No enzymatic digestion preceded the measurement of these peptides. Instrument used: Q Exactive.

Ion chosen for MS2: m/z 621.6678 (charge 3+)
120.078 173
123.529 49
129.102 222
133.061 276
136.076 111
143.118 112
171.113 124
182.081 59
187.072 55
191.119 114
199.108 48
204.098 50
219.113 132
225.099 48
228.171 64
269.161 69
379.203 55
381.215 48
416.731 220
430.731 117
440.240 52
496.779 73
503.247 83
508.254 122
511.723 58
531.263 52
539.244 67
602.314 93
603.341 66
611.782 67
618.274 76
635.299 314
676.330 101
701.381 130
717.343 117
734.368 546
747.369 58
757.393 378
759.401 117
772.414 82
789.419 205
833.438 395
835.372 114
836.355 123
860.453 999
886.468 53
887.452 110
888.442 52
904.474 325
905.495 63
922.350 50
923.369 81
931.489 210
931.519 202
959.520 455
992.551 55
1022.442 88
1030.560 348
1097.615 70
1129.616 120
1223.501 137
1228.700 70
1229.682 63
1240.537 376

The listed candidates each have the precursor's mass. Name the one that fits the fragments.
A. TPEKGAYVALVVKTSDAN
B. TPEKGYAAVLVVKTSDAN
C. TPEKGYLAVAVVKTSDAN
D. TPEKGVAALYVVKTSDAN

Answer: C
Ion types: b and y; matched: 10 for A, 11 for B, 15 for C and 9 for D.

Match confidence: 99%
Peak labels:
- y1, 133.061
- y2, 204.098
- y6, 635.299
- y7, 734.368
- y8, 833.438
- y9, 904.474
- b2, 199.108
- b6, 676.330
- b7, 789.419
- b8, 860.453
- b8^2, 430.731
- b9, 959.520
- b10, 1030.560
- b11, 1129.616
- b12, 1228.700
- y2-NH3, 187.072
- y6-NH3, 618.274
- y7-NH3, 717.343
- y9-H2O, 886.468
- y9-NH3, 887.452
- a2, 171.113
- int VK, 228.171
- imm Y, 136.076